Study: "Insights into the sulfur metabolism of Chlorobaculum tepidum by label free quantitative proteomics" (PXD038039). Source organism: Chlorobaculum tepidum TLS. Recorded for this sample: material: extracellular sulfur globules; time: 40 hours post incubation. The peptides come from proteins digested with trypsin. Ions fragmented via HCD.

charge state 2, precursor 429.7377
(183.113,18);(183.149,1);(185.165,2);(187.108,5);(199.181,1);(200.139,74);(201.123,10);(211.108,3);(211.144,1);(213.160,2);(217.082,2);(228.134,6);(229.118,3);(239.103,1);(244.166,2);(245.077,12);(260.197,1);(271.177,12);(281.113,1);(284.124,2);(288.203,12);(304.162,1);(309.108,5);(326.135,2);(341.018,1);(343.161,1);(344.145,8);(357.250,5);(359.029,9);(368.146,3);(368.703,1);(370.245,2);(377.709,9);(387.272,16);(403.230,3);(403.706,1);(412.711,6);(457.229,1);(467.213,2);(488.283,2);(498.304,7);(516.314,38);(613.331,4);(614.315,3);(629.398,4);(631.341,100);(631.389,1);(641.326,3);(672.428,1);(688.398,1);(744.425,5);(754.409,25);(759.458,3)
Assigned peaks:
| m/z | ion |
|---|---|
| 185.165 | internal VL-CO |
| 200.139 | a2 |
| 201.123 | internal ID-CO |
| 211.108 | b2-NH3 |
| 213.160 | internal VL |
| 217.082 | internal DE-CO |
| 228.134 | b2 |
| 229.118 | internal ID |
| 245.077 | internal DE |
| 271.177 | y2-NH3 |
| 288.203 | y2 |
| 326.135 | b3-NH3 |
| 343.161 | b3 |
| 344.145 | internal DEV |
| 370.245 | y3-NH3 |
| 387.272 | y3 |
| 457.229 | internal IDEV |
| 498.304 | y4-H2O |
| 516.314 | y4 |
| 613.331 | y5-H2O |
| 614.315 | y5-NH3 |
| 631.341 | y5 |
| 744.425 | y6 |
Sequence: NIDEVLR [99%]
Mods: none
Matched intensity: 73%
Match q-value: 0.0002
Source protein: Thioredoxin peroxidase (CT1492, Q8KCD0)
Residues: 150-156
Protein's organism: Chlorobaculum tepidum
Residues whose order the peaks leave open: L6-R7